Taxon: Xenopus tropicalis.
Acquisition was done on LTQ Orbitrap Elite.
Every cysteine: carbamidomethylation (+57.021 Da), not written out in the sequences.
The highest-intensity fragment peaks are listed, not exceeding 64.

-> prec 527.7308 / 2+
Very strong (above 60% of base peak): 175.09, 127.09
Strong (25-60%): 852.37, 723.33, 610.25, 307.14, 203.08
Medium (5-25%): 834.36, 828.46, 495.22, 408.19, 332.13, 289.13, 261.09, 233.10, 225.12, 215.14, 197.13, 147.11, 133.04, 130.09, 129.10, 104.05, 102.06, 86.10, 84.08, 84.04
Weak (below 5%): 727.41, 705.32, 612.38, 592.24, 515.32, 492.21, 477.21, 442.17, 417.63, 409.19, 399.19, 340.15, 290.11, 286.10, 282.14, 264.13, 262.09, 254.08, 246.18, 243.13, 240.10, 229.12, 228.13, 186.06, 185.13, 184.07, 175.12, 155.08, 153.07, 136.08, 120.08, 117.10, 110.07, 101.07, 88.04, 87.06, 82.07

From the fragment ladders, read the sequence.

From precursor m/z 527.7308 and charge 2+, the neutral mass comes to 1053.447 Da.

y series, C-terminal residue first, counted from water plus a proton (19.018):
y1 147.11: +128.09 = K
y2 307.14: +160.03 = C(+57.02)
y3 408.19: +101.05 = T
y4 495.22: +87.03 = S
y5 610.25: +115.03 = D
y6 723.33: +113.08 = L/I
y7 852.37: +129.04 = E
From: last y ion; to: whole peptide (MH+); difference: 202.08 = perhaps A + M, or T + T (order unknown)

b ladder from the N-terminus, baseline proton = 1.007:
b2 203.08: +202.07 = perhaps A + M, or D + S (order unknown)
b3 332.13: +129.05 = E

Sequence with mass gaps: (202.07 Da)ELDSTCK. I and L are not distinguished.

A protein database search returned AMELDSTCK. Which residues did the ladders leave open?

The gap of 202.07 is AM, calculated 202.078.
Peptide mass: 1053.447 Da (calculated).

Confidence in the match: 0.99
Fragment assignments:
147.11: y1 +K
307.14: y2 +C
408.19: y3 +T
495.22: y4 +S
610.25: y5 +D
723.33: y6 +L
852.37: y7 +E
492.21: y8++ +M
203.08: b2 +AM
332.13: b3 +E
129.10: y1-H2O
130.09: y1-NH3
289.13: y2-H2O
290.11: y2-NH3
477.21: y4-H2O
592.24: y5-H2O
705.32: y6-H2O
834.36: y7-H2O
175.09: a2
215.14: internal EL-CO
225.12: internal EL-H2O
229.12: internal LD
233.10: internal ME-CO
243.13: internal EL
261.09: internal ME
262.09: internal TC
84.04: immonium E-H2O
84.08: immonium K-NH3
86.10: immonium L/I
88.04: immonium D
102.06: immonium E
104.05: immonium M
133.04: immonium C(cam)
409.19: y3 M+1